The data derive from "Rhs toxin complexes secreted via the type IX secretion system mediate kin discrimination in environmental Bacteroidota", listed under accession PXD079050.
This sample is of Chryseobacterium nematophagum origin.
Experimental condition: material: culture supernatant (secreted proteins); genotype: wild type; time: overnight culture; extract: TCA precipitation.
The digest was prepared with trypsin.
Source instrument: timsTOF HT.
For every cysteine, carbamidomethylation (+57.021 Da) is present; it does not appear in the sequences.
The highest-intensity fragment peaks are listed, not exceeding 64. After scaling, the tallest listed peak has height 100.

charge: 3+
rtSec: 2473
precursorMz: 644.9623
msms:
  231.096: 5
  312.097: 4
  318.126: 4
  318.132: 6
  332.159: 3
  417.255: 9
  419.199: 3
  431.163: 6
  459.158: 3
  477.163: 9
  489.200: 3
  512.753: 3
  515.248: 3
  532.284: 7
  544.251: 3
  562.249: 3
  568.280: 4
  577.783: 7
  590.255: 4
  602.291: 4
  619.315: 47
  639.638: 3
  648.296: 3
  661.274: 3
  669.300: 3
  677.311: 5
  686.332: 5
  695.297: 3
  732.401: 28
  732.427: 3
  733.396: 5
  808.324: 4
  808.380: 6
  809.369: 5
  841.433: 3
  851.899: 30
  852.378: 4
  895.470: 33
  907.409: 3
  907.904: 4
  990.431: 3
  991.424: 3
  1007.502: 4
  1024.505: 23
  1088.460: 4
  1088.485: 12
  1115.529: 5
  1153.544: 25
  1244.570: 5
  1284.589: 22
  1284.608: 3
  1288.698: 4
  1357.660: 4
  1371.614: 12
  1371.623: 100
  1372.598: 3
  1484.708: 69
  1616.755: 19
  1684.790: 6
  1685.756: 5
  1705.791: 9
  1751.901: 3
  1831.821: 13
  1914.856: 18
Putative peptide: TESMISMEEYLSDKNR
Estimated probability: 0.99
Elemental formula: C79H129N21O31S2 | Theoretical neutral mass: 1931.8605 Da | Mass error: +2.4 ppm | Cleavages seen: 13 of 15 | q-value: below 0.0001 | Source protein: AsnC family transcriptional regulator (D1631_15395, A0A3M7TJD9) | Residues: 134-149 | Taxon: Chryseobacterium nematophagum
Fragment matches:
1371.623 y11
1484.708 y12
619.315 y5
895.470 y7
851.899 y14++
732.401 y6
1153.544 y9
1024.505 y8
1284.589 y10
1831.821 y15
477.163 int. SMEE
417.255 y3
532.284 y4
808.380 y13++
318.132 b3
1684.790 y14-H2O
431.163 b4-H2O
1685.756 y14-NH3
677.311 y11-H2O++
231.096 b2
568.280 y9-H2O++
907.904 y15-NH3++
602.291 y5-NH3
515.248 y4-NH3
512.753 y8++
544.251 b5-H2O
562.249 b5
419.199 int. SMIS
907.409 y15-H2O++